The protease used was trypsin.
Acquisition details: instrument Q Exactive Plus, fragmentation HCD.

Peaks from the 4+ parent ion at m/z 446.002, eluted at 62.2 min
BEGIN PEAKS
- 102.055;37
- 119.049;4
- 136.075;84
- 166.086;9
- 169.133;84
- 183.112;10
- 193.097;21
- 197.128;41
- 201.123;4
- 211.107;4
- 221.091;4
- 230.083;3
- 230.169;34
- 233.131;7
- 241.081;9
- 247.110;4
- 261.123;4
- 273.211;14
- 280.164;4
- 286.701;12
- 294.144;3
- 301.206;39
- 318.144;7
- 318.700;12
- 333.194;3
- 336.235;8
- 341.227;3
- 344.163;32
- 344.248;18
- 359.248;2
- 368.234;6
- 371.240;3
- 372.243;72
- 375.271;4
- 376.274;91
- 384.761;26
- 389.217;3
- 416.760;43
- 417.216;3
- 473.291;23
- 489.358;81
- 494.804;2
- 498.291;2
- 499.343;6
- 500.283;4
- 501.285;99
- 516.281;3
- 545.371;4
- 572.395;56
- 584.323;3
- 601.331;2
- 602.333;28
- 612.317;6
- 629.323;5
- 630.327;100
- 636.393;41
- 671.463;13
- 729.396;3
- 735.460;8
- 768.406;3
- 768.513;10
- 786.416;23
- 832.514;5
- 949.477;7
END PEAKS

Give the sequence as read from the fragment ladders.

The 4+ precursor ion, m/z 446.002, has neutral mass 1779.979 Da.

y series, C-terminal end first, starting from the mass of water plus a proton (19.018):
y1 376.274: +357.256 = K(+229.16)
y2 489.358: +113.084 = L/I
y3 636.393: +147.035 = M(+15.99)
y4 735.460: +99.067 = V
y5 832.514: +97.054 = P
Last y ion to whole peptide (MH+): 948.47 = a gap, left open

b-ion series, N-terminus onward, starting at 1.007 (a proton):
b1 301.206: +300.199 = A with the terminal +229.16
b2 372.243: +71.037 = A
b3 501.285: +129.042 = E
b4 630.327: +129.042 = E
b5 729.396: +99.069 = V
b6 786.416: +57.020 = G
b7 949.477: +163.061 = Y

It matches [TMT6plex]-AAEEVGYPVM[Oxidation]IK[TMT6plex], which is 1779.985 Da by calculation. The steps do not tell L from I, so the letters chosen there are not shown by the ladders.

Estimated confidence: firm
Matched peaks:
- 102.055: E immonium
- 136.075: Y immonium
- 169.133: internal-PV-CO
- 193.097: internal-GY-CO
- 197.128: internal-PV
- 221.091: internal-GY
- 230.169: cleaved tag
- 247.110: internal-VM[Oxidation]
- 261.123: internal-YP
- 273.211: a1+
- 286.701: y3-CH4SO++
- 301.206: b1+
- 318.144: internal-GYP
- 318.700: y3++
- 336.235: y4-CH4SO++
- 344.163: internal-PVM[Oxidation]
- 344.248: a2+
- 359.248: y1-NH3+
- 368.234: y4++
- 372.243: b2+
- 376.274: y1+
- 384.761: y5-CH4SO++
- 416.760: y5++
- 473.291: a3+
- 489.358: y2+
- 498.291: y6++
- 501.285: b3+
- 572.395: y3-CH4SO+
- 602.333: a4+
- 612.317: b4-H2O+
- 630.327: b4+
- 636.393: y3+
- 671.463: y4-CH4SO+
- 729.396: b5+
- 735.460: y4+
- 768.406: b6-H2O+
- 768.513: y5-CH4SO+
- 786.416: b6+
- 832.514: y5+
- 949.477: b7+